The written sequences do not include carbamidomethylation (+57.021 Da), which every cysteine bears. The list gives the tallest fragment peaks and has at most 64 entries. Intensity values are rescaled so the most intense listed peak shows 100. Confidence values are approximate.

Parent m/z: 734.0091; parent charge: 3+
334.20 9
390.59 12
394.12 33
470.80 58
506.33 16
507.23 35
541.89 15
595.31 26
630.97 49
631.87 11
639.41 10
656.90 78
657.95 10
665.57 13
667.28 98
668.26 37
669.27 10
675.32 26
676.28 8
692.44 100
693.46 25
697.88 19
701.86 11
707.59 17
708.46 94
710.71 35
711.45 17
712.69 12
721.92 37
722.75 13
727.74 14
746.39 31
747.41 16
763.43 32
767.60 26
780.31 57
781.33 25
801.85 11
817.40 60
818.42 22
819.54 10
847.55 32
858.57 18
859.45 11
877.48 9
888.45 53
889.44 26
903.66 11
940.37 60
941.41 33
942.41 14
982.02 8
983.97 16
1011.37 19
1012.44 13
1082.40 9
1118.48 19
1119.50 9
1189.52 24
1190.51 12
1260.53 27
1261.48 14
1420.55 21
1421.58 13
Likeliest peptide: IGYLDLAAAN(+0.98)DAACICLCSK, probability 95%
Elemental formula: C92H150N24O32S3; Calculated mass: 2199.0010 Da; Share of listed intensity explained: 78%; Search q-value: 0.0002; Protein match: Carbon monoxide dehydrogenase (acsE, A0A0U3EME7); Residues: 111-130; Taxon: Eubacterium limosum; Precursor neutral mass: 2199.005 Da
Interpreted peaks: 334.20 (b3 or y5++); 394.12 (y3); 470.80 (y7++); 506.33 (y8++); 507.23 (y4); 541.89 (y9++); 595.31 (b12++); 630.97 (b13++); 656.90 (y11++); 667.28 (y5); 668.26 (y5 isotope); 675.32 (b6); 676.28 (b6 isotope); 692.44 (y12++); 701.86 (b14-H2O++); 710.71 (b14++); 727.74 (y13++); 746.39 (b7); 747.41 (b7 isotope); 763.43 (y14++); 767.60 (b15++); 780.31 (y6); 781.33 (y6 isotope); 817.40 (b8); 818.42 (b8 isotope); 847.55 (b16++); 877.48 (y16++); 888.45 (b9); 889.44 (b9 isotope); 940.37 (y7); 941.41 (y7 isotope); 983.97 (b18++); 1011.37 (y8); 1012.44 (y8 isotope); 1082.40 (y9); 1118.48 (b11); 1119.50 (b11 isotope); 1189.52 (b12); 1190.51 (b12 isotope); 1260.53 (b13); 1261.48 (b13 isotope); 1420.55 (b14); 1421.58 (b14 isotope)

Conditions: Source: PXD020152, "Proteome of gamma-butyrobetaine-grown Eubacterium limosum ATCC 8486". The sample was prepared from Eubacterium limosum. Sample conditions: strain: ATCC 8486; genome: CP019962.1; material: cells; treatment: gamma-butyrobetaine as growth substrate; dose: 50 mM; medium: defined anaerobic low salt medium. Digestion protease: trypsin. The peptides were measured on Orbitrap Fusion. Low-resolution MS/MS; allow 0.5 m/z on fragment masses.